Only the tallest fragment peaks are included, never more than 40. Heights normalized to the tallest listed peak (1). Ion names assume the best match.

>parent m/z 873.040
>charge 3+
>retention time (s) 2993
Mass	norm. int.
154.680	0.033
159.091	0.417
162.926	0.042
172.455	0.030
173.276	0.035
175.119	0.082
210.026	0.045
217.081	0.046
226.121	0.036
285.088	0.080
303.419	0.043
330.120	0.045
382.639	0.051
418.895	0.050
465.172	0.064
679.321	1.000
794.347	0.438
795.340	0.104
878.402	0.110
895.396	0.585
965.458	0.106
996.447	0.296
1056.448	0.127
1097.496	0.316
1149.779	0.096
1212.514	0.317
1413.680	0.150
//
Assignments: 175.119 = y1; 679.321 = y6; 794.347 = y7; 895.396 = y8; 996.447 = y9; 1097.496 = y10; 1212.514 = y11; 1056.448 = b11; 878.402 = b10-H2O; 217.081 = DT internal; 159.091 = Imm-W
Proposed peptide: SGAGLHTANSC[Carbamidomethyl]YWDTTTDGSC[Carbamidomethyl]TVR, 90%
Calculated mass: 2616.0969 Da | Cleavages seen: 8 of 23 | Neutral mass: 2616.098 Da

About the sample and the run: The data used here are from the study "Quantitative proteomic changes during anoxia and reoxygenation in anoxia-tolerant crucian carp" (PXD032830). The proteins had been digested by trypsin. The peptides were measured on Q Exactive.